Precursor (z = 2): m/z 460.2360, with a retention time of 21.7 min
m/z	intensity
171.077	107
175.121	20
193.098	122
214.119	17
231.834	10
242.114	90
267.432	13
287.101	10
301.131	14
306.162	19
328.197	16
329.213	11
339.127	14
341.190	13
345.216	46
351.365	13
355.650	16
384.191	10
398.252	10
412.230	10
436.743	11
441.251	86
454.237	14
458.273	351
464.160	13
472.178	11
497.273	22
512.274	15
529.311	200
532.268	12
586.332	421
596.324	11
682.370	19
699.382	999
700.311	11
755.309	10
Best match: GYP[+15.9949]GAP[+15.9949]GLR, 75%
Precursor neutral mass: 918.457 Da
Ions assigned: 171.077 is internal P[+15.9949]G; 175.121 is y1; 193.098 is a2; 242.114 is internal P[+15.9949]GA; 328.197 is y3-17; 441.251 is y4-17; 458.273 is y4; 529.311 is y5; 586.332 is y6; 699.382 is y7

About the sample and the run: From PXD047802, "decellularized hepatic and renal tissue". The origin of the sample is Mus musculus. The sample was digested using trypsin. Measurements were performed with impact II as the instrument.